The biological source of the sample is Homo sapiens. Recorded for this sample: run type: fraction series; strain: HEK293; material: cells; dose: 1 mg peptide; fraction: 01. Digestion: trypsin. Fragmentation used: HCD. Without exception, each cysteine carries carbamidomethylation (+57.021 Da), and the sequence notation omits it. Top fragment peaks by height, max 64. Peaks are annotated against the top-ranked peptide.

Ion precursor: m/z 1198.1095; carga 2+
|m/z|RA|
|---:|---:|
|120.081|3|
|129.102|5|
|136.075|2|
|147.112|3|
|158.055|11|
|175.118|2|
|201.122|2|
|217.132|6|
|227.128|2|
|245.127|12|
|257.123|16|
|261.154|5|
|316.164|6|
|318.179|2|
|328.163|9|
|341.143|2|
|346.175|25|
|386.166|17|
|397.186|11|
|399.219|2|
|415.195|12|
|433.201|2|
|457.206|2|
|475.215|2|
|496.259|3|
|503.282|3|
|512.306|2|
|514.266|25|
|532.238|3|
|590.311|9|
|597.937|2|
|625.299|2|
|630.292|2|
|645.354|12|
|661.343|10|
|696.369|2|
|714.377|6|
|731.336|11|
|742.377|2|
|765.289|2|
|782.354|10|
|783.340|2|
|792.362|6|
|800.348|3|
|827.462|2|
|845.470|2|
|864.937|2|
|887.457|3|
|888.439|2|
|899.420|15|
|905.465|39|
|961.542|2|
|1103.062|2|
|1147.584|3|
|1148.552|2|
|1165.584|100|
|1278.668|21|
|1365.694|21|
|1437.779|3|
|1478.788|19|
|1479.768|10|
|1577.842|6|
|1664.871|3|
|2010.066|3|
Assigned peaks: 147.112 y1 +K | 261.154 y2 +N | 503.282 y4 +EI | 590.311 y5 +S | 661.343 y6 +A | 905.465 y8 +PF | 1165.584 y10 +PY | 1278.668 y11 +L | 1365.694 y12 +S | 1478.788 y13 +L | 1577.842 y14 +V | 1664.871 y15 +S | 2010.066 y18 +PFT | 158.055 b1 +[Carbamyl]-N | 257.123 b2 +V | 386.166 b3 +E | 630.292 b5 +PF | 731.336 b6 +T | 129.102 y1-H2O | 887.457 y8-H2O | 888.439 y8-NH3 | 1147.584 y10-H2O | 1148.552 y10-NH3 | 800.348 b7-H2O | 899.420 b8-H2O | 201.122 internal-LS | 217.132 internal-PF-CO | 245.127 internal-PF | 316.164 internal-PFA | 328.163 internal-PFT-H2O | 346.175 internal-PFT | 475.215 internal-EPFT | 532.238 internal-PFASE | 645.354 internal-PFTSVL | 120.081 F immonium | 136.075 Y immonium
Assignment: [Carbamyl]-NVEPFTSVLSLPYPFASEINK (prob. 0.99)
Modifications: carbamylation on the N-terminus
Error: -2.6 ppm
Matched intensity: 77%
Backbone bonds with an ion: 16 of 20
Stretches of unproven order: P4-F5, P12-Y13, P14-F15, E18-I19